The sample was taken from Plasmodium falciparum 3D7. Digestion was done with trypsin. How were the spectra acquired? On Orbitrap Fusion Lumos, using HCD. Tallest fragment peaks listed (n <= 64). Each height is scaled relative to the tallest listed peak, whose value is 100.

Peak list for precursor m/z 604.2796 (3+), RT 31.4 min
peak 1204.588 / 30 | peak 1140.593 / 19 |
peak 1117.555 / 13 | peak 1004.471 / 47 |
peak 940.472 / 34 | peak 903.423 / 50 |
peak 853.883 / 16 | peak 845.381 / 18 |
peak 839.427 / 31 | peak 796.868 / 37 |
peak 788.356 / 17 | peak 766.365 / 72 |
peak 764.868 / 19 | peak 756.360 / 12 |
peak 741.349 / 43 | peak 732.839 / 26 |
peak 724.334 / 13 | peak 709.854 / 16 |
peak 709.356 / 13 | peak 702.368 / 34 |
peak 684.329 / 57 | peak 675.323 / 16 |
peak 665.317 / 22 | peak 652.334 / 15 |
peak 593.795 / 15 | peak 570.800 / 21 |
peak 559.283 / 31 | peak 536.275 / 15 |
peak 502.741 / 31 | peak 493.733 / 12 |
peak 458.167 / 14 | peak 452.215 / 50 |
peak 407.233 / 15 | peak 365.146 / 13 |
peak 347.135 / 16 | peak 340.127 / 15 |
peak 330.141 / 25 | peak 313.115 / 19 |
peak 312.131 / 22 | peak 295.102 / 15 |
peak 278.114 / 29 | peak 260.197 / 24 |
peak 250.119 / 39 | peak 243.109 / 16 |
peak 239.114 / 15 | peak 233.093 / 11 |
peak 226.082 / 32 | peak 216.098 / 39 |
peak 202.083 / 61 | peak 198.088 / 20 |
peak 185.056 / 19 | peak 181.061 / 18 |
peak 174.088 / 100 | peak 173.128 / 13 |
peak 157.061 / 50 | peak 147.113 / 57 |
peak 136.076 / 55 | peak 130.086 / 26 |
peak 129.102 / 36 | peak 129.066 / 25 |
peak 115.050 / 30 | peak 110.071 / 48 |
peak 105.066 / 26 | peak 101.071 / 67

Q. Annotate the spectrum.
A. 147.113 y1+ +K; 260.197 y2+ +I; 407.233 y3+ +M(+15.99); 536.275 y4+ +E; 665.317 y5+ +E; 766.365 y6+ +T; 903.423 y7+ +H; 452.215 y7++; 1004.471 y8+ +T; 502.741 y8++; 1117.555 y9+ +L; 559.283 y9++; 1204.588 y10+ +S; 684.329 y11++ +Y; 741.349 y12++ +N; 202.083 b2+ +NS; 330.141 b3+ +Q; 129.102 y1-H2O+; 130.086 y1-NH3+; 702.368 y6-CH4SO+; 839.427 y7-CH4SO+; 940.472 y8-CH4SO+; 493.733 y8-H2O++; 1140.593 y10-CH4SO+; 593.795 y10-H2O++; 652.334 y11-CH4SO++; 675.323 y11-H2O++; 709.356 y12-CH4SO++; 732.839 y12-NH3++; 796.868 y13-NH3++; 185.056 b2-NH3+; 312.131 b3-H2O+; 313.115 b3-NH3+; 174.088 a2+; 198.088 int. SQ-H2O; 216.098 int. SQ; 239.114 int. TH; 243.109 int. QN; 250.119 int. NY-CO; 278.114 int. NY; 347.135 int. NYS-H2O; 365.146 int. NYS; 101.071 immonium Q; 110.071 immonium H; 136.076 immonium Y; 709.854 y12-CH4SO++ isotope

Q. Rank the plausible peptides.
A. NSQNYSLTHTEEM(+15.99)IK (99%)